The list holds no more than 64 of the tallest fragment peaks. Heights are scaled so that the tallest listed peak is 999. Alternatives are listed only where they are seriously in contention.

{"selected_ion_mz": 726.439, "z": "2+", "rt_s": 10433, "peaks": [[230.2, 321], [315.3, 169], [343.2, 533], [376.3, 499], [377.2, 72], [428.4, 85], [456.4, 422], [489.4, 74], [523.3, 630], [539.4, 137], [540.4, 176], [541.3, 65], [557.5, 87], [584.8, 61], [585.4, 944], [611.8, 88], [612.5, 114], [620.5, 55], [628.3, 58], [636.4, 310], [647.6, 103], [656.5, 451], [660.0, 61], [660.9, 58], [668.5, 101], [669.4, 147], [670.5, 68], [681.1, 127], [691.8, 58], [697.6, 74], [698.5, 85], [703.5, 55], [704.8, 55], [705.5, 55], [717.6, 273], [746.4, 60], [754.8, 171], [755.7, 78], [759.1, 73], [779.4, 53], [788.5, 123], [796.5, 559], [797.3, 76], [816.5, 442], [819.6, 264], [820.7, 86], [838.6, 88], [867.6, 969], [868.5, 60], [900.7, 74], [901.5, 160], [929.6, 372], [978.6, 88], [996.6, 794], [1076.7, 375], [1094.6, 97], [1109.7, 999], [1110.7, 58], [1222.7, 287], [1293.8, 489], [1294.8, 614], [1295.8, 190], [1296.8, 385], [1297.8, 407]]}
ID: (+229.16)-LLEAC(+57.02)IFK(+229.16)
Confidence: 99%
Mods: a TMT 6/10/11-plex tag on the N-terminus, carbamidomethylation on C5 and a TMT 6/10/11-plex tag on K8
Calculated monoisotopic mass: 1450.8624 Da
Share of listed intensity explained: 63%
Protein's organism: Homo sapiens
Observed mass: 1450.863 Da
Fragment matches:
- a1, 315.3
- b1, 343.2
- y1, 376.3
- y1 isotope, 377.2
- a2, 428.4
- b2, 456.4
- y2, 523.3
- a3, 557.5
- b3, 585.4
- y3, 636.4
- b4, 656.5
- prec-H2O²⁺, 717.6
- y4-NH3, 779.4
- a5, 788.5
- y4, 796.5
- y4 isotope, 797.3
- b5, 816.5
- y5, 867.6
- y5 isotope, 868.5
- a6, 901.5
- b6, 929.6
- y6-H2O, 978.6
- y6, 996.6
- b7, 1076.7
- y7, 1109.7
- y7 isotope, 1110.7

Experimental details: Sample source (organism): Homo sapiens. Sample details: run type: fraction series; strain: Jurkat; material: cells; health: T-cell acute lymphoblastic leukemia cell line; time: 4 hours; tmt channels: vehicle (DMSO) x3, ALV1 1 µM, ALV2 1 µM; fraction: 24. The proteins had been digested by trypsin. For these measurements the instrument was Orbitrap Fusion Lumos and fragmentation was done by CID. Fragment tolerance: 0.5 m/z.